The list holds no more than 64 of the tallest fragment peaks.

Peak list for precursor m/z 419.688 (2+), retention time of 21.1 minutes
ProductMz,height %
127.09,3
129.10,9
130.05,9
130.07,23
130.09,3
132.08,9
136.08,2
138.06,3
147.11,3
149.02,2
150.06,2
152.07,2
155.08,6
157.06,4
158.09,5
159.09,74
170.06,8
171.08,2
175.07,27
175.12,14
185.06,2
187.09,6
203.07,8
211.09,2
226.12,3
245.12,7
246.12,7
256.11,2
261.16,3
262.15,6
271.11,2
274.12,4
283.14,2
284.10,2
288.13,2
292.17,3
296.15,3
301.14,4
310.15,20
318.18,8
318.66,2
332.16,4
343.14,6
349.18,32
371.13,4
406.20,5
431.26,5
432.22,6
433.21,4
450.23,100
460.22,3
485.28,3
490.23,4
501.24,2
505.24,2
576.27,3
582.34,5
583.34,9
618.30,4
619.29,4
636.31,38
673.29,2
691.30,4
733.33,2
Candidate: DSWTSSR, 99%
PTMs: none | Monoisotopic mass: 837.3617 Da | Bonds covered: 5 of 6 | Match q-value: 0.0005 | Source protein: Beta-crystallin B2 (CRYBB2, P43320) | Species: Homo sapiens | Neutral mass: 837.361 Da | Stretches of unproven order: D1-S2
Assigned peaks: 158.09 = y1-NH3 | 159.09 = imm W | 175.07 = a2 | 175.12 = y1 | 185.06 = b2-H2O | 203.07 = b2 | 245.12 = y2-NH3 | 246.12 = int. SW-CO | 256.11 = int. SW-H2O | 262.15 = y2 | 274.12 = int. SW | 288.13 = int. WT | 310.15 = y5-NH3(2+) | 318.66 = y5(2+) | 332.16 = y3-NH3 | 349.18 = y3 | 371.13 = b3-H2O | 432.22 = y4-H2O | 433.21 = y4-NH3 | 450.23 = y4 | 618.30 = y5-H2O | 636.31 = y5

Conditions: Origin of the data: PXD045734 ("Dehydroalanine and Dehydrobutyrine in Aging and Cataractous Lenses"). The sample was obtained from Homo sapiens. The sample: material: lens fiber cells; extract: urea-insoluble fraction. enzyme=trypsin. MS/MS on Q Exactive, fragmentation by HCD.